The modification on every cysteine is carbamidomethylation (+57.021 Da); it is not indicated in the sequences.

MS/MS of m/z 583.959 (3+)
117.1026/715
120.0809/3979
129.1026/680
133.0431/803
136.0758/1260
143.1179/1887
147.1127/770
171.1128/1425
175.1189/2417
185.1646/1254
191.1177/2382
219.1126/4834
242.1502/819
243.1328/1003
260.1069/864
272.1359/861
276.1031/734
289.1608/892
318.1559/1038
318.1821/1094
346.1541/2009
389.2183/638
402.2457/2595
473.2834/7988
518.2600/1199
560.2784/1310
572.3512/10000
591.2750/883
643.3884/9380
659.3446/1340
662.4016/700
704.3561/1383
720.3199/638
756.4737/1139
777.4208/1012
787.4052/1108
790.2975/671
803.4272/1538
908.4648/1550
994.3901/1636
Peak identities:
- 120.08: imm. F
- 133.04: imm. C(cam)
- 143.12: internal AV-CO
- 171.11: internal AV
- 175.12: y1
- 191.12: a2
- 219.11: b2
- 242.15: internal AVA
- 272.14: y2-NH3
- 289.16: y2
- 318.18: b3
- 389.22: b4
- 402.25: y3
- 473.28: y4
- 518.26: b5
- 572.35: y5
- 643.39: y6
- 720.32: b7
- 756.47: y7
- 994.39: b9
Peptide matches: {"FAVAESDCNLAVALNR": 0.99}
Elemental formula: C74H120N22O25S | Calculated mass: 1748.8516 Da | Cleavages seen: 12 of 15 | From protein: RNA polymerase II-associated protein 3 (RPAP3, Q9H6T3)

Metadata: organism=Homo sapiens. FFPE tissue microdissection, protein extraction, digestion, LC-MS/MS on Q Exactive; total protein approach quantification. Digestion of the proteins employed trypsin. Fragmented by HCD.